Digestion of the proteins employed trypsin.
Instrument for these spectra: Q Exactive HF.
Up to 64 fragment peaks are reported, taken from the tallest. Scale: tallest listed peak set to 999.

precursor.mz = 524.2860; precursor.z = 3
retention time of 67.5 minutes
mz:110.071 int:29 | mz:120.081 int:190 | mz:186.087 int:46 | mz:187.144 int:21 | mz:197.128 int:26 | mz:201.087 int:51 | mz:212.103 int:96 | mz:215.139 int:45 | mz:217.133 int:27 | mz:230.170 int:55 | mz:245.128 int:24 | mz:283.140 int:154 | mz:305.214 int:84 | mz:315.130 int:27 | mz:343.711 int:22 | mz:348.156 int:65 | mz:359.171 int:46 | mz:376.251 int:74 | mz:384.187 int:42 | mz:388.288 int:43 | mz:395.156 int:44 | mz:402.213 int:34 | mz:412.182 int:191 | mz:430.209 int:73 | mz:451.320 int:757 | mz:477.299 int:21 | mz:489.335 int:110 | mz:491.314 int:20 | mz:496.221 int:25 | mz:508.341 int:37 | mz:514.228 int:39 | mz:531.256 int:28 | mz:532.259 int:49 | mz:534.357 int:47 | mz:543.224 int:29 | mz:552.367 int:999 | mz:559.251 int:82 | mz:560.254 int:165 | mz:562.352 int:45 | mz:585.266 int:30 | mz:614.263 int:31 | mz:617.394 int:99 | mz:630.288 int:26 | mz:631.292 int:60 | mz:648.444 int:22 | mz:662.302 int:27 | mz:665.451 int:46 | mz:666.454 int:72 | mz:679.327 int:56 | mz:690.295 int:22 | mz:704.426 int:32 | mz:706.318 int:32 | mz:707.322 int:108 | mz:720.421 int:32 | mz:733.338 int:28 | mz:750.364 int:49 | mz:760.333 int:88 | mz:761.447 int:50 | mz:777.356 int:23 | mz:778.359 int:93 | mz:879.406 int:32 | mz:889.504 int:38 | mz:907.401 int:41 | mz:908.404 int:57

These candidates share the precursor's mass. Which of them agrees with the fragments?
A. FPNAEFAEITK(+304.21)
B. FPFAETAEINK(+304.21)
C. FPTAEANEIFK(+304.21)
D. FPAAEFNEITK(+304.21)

A, which is FPNAEFAEITK(+304.21). Matched ions (b and y): 9 for A, 2 for B, 2 for C and 5 for D.

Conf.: confident
Peak identities: y2 (552.367), y1 (451.320), internal PNAE (412.182), F immonium (120.081), internal PNA (283.140), internal PN (212.103), b7-NH3 (760.333), whole tag (305.214), b5 (559.251), b4 (430.209), internal AEF (348.156), internal AE (201.087), y2-H2O (534.357), b3 (359.171), y3 (665.451), internal NA (186.087), internal IT (215.139), a4 (402.213), b6 (706.318), a5 (531.256), a2 (217.133), internal NAE (315.130), internal IT-H2O (197.128), internal PNAEFA (630.288), b2 (245.128), b7 (777.356), internal IT-CO (187.144)